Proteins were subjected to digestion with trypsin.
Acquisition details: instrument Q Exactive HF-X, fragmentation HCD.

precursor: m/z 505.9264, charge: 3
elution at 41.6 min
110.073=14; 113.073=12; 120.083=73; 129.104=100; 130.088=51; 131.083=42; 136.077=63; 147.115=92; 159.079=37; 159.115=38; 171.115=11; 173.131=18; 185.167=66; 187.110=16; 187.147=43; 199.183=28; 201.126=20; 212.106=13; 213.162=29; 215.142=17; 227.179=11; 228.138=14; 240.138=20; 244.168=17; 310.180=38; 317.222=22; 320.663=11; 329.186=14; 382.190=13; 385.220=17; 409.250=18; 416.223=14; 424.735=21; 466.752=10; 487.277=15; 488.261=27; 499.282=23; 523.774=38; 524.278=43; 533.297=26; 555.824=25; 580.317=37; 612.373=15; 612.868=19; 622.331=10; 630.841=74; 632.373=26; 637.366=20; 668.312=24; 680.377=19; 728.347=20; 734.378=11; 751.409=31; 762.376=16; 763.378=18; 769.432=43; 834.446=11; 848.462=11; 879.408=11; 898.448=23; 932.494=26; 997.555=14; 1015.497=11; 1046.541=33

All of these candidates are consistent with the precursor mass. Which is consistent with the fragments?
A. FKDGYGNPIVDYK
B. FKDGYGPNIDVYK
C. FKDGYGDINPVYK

Option B: FKDGYGPNIDVYK.

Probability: 99%
What each peak is:
147.12: y1
310.18: y2
409.25: y3
524.28: y4
637.37: y5
751.41: y6
848.46: y7
424.74: y7++
668.31: b6
879.41: b8
129.10: y1-H2O
130.09: y1-NH3
734.38: y6-NH3
416.22: y7-NH3++
120.08: imm. F
136.08: imm. Y